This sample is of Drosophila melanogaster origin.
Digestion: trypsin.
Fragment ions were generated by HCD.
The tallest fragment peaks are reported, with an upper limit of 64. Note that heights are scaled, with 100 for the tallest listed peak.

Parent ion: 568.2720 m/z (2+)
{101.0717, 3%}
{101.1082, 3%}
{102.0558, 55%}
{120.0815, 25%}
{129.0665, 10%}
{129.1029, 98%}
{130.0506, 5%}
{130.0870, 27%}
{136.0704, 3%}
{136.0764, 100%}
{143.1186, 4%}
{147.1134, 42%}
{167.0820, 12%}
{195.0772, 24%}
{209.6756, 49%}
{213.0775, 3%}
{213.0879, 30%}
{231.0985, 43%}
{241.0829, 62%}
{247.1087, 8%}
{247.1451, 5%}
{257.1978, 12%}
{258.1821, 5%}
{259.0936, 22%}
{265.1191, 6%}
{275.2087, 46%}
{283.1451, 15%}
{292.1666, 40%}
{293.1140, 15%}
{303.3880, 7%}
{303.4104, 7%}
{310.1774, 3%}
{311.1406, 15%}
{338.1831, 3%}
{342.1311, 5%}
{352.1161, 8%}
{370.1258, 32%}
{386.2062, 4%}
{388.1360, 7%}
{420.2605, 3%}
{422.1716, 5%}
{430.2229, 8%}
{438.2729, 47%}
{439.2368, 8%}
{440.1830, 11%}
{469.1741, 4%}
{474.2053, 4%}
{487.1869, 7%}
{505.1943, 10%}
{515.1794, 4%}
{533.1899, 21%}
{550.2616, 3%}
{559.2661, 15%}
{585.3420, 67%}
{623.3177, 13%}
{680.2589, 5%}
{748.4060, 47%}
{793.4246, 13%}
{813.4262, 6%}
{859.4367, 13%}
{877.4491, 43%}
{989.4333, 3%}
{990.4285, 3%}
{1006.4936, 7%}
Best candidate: EEEYFYKK (99%)
Modified residues: none
Theoretical neutral mass: 1134.5233 Da
Matched intensity: 80%
Cleavages seen: 7 of 7
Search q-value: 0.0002
Order not shown by the fragments: none
Matched peaks: K immonium at 101.1082, a1 at 102.0558, F immonium at 120.0815, y1-H2O at 129.1029, y1-NH3 at 130.0870, Y immonium at 136.0764, y1 at 147.1134, a2 at 231.0985, b2-H2O at 241.0829, y2-H2O at 257.1978, y2-NH3 at 258.1821, b2 at 259.0936, internal EY-CO at 265.1191, y2 at 275.2087, internal YF-CO at 283.1451, internal YK at 292.1666, internal EY at 293.1140, internal YF at 311.1406, b3-H2O at 370.1258, b3 at 388.1360, y3-H2O at 420.2605, internal EYF-H2O at 422.1716, y6-H2O²⁺ at 430.2229, y3 at 438.2729, internal FYK at 439.2368, internal EYF at 440.1830, internal YFY at 474.2053, b4-H2O at 533.1899, prec-H2O²⁺ at 559.2661, y4 at 585.3420, b5-H2O at 680.2589, y5 at 748.4060, y6-H2O at 859.4367, y6 at 877.4491, b7 at 989.4333, b7+i at 990.4285, y7 at 1006.4936